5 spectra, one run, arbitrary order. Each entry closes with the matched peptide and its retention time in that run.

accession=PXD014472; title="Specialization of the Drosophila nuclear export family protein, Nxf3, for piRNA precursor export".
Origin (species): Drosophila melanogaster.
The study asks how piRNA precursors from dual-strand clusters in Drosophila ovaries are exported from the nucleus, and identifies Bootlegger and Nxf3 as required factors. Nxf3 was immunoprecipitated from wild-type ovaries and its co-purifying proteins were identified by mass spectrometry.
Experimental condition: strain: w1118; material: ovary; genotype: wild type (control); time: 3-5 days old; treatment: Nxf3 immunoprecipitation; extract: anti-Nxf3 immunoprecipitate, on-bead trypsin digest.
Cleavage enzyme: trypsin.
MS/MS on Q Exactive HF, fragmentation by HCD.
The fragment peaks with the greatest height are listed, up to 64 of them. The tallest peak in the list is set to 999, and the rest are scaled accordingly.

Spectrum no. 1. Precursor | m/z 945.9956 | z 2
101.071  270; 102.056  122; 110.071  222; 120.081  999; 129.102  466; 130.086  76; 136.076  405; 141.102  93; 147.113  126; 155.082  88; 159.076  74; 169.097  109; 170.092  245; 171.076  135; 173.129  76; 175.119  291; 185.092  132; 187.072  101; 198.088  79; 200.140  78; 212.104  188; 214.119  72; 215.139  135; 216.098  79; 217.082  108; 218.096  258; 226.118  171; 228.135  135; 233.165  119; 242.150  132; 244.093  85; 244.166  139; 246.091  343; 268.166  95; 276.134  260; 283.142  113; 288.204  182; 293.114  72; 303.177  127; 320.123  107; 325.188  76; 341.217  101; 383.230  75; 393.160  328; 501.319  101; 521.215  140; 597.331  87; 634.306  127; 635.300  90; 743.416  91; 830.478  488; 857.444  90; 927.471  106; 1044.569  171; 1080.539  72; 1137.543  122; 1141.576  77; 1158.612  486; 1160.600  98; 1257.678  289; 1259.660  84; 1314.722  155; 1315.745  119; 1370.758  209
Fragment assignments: {"175.12": "y1", "288.20": "y2", "501.32": "y4", "830.48": "y7", "1044.57": "y9", "1158.61": "y10", "1257.68": "y11", "1370.76": "y12", "246.09": "b2", "393.16": "b3", "521.22": "b4", "634.31": "b5", "1141.58": "y10-NH3", "218.10": "a2", "214.12": "internal VN", "216.10": "internal EN-CO", "242.15": "internal QL", "244.09": "internal EN", "276.13": "internal FQ", "341.22": "internal QLV", "101.07": "Imm-Q", "102.06": "Imm-E", "120.08": "Imm-F"}
What it could be:
  NMFQLVNVN[Deamidated]SLENVIR (prob. 0.98)
tR = 71.4 min

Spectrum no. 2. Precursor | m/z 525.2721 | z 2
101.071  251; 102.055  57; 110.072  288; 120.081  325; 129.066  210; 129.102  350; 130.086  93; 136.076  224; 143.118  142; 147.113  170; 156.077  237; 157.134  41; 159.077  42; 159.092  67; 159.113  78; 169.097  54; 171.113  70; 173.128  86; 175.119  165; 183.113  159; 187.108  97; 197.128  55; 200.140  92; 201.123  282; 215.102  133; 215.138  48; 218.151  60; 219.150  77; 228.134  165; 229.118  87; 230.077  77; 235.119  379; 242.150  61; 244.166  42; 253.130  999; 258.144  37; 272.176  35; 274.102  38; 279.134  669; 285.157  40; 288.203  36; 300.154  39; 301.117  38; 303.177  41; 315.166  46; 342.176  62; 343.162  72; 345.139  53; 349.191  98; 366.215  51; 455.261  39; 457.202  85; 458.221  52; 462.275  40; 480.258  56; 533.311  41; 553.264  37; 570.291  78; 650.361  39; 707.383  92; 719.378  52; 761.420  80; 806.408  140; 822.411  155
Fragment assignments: {"156.08": "y1", "253.13": "y2", "366.22": "y3", "480.26": "y4", "650.36": "y6", "707.38": "y7", "822.41": "y8", "129.07": "b2", "228.13": "b3", "343.16": "b4", "457.20": "b6", "570.29": "b7", "235.12": "y2-H2O", "101.07": "a2", "200.14": "a3", "315.17": "a4", "230.08": "internal DGG", "285.16": "internal GLN", "342.18": "internal GGLN", "110.07": "Imm-H"}
What it could be:
  GAVDGGLNIPH (prob. 0.99)
tR = 39.0 min

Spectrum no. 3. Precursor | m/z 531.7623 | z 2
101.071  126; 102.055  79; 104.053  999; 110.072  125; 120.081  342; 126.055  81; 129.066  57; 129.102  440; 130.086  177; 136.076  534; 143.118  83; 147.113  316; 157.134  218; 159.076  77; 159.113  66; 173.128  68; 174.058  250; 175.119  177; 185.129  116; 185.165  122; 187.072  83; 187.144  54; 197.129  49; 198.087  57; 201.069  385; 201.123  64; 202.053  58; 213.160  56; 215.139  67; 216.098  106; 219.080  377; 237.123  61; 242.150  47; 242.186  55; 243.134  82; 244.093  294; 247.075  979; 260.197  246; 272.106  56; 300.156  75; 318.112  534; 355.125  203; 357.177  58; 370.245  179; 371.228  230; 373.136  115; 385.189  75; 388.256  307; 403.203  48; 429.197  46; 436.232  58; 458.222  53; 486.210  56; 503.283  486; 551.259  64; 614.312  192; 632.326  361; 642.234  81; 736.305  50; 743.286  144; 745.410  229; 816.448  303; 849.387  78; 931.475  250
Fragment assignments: {"147.11": "y1", "260.20": "y2", "388.26": "y3", "503.28": "y4", "632.33": "y5", "745.41": "y6", "816.45": "y7", "931.48": "y8", "247.08": "b2", "318.11": "b3", "129.10": "y1-H2O", "130.09": "y1-NH3", "242.19": "y2-H2O", "370.25": "y3-H2O", "371.23": "y3-NH3", "614.31": "y5-H2O", "219.08": "a2", "157.13": "internal AL-CO", "159.08": "internal DA-CO", "185.13": "internal AL", "187.07": "internal DA", "215.14": "internal LE-CO", "216.10": "internal N[Deamidated]Q-CO", "242.15": "internal QL", "243.13": "internal LE", "244.09": "internal N[Deamidated]Q", "300.16": "internal DAL", "355.13": "internal EN[Deamidated]Q-H2O", "357.18": "internal N[Deamidated]QL", "373.14": "internal EN[Deamidated]Q", "429.20": "internal DALE", "101.07": "Imm-Q", "102.06": "Imm-E", "104.05": "Imm-M"}
What it could be:
  MDALEN[Deamidated]QLK (prob. 0.99)
tR = 32.0 min

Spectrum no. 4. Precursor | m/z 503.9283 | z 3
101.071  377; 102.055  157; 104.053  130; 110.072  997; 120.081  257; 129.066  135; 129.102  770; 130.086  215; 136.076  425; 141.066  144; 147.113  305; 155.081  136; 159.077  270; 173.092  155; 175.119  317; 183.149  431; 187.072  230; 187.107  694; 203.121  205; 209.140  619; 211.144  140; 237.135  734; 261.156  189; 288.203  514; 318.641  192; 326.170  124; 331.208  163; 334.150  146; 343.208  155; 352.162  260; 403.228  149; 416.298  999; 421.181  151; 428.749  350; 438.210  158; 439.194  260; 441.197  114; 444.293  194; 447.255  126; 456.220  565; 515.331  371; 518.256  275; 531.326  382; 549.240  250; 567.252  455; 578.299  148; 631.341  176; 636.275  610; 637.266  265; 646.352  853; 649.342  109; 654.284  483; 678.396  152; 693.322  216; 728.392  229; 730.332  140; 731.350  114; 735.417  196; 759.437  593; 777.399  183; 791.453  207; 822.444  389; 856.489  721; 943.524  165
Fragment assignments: {"147.11": "y1", "416.30": "y3", "531.33": "y4", "646.35": "y5", "759.44": "y6", "856.49": "y7", "428.75": "y7^2", "943.52": "y8", "237.14": "b2", "352.16": "b3", "439.19": "b4", "567.25": "b5", "654.28": "b6", "129.10": "y1-H2O", "130.09": "y1-NH3", "334.15": "b3-H2O", "421.18": "b4-H2O", "549.24": "b5-H2O", "636.28": "b6-H2O", "318.64": "b6-H2O^2", "209.14": "a2", "183.15": "internal PL-CO", "211.14": "internal PL", "326.17": "internal PLD", "441.20": "internal PLDD", "101.07": "Imm-Q", "110.07": "Imm-H"}
What it could be:
  HVN[Deamidated]SQSPLDDLRK (prob. 0.99)
tR = 28.1 min

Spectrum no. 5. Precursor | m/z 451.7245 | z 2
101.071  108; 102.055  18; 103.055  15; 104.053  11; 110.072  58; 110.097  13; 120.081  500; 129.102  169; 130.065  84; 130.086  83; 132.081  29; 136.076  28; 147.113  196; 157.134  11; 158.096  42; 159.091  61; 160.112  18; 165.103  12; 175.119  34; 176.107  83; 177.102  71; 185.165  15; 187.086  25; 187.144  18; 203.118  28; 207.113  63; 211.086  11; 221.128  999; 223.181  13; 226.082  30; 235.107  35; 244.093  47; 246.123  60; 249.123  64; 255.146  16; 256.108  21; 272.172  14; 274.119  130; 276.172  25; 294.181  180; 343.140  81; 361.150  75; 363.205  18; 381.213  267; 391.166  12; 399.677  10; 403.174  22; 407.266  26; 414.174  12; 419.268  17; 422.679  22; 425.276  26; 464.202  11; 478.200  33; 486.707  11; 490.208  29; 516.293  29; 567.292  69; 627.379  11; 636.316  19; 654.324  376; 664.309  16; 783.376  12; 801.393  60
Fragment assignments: {"147.11": "y1", "294.18": "y2", "381.21": "y3", "567.29": "y4", "654.32": "y5", "801.39": "y6", "249.12": "b2", "129.10": "y1-H2O", "130.09": "y1-NH3", "276.17": "y2-H2O", "363.21": "y3-H2O", "636.32": "y5-H2O", "783.38": "y6-H2O", "221.13": "a2", "207.11": "internal FS-CO", "235.11": "internal FS", "246.12": "internal SW-CO", "256.11": "internal SW-H2O", "274.12": "internal SW", "343.14": "internal SWS-H2O", "361.15": "internal SWS", "120.08": "Imm-F", "159.09": "Imm-W"}
What it could be:
  TFSWSFK (prob. 0.99)
tR = 49.0 min